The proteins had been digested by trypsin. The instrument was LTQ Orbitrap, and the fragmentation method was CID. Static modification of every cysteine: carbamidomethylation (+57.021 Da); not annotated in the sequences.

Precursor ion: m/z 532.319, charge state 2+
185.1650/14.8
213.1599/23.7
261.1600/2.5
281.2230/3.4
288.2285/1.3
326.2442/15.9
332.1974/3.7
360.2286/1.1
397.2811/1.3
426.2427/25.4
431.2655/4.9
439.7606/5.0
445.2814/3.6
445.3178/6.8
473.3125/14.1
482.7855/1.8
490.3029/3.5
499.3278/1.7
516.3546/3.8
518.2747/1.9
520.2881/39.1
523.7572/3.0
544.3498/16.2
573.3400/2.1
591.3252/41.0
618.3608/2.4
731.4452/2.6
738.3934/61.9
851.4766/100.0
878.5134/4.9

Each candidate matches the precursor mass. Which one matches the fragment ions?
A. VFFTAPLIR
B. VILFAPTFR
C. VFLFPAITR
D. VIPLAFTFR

B
How many b and y ions does each candidate match? 1 for A, 10 for B, 2 for C and 4 for D.

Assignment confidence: 99%
Fragment ions:
* 520.2881 = y4
* 591.3252 = y5
* 738.3934 = y6
* 851.4766 = y7
* 426.2427 = y7(2+)
* 482.7855 = y8(2+)
* 213.1599 = b2
* 326.2442 = b3
* 473.3125 = b4
* 544.3498 = b5
* 185.1650 = a2
* 445.3178 = a4
* 516.3546 = a5
* 261.1600 = LF internal
* 332.1974 = LFA internal
* 445.2814 = ILFA internal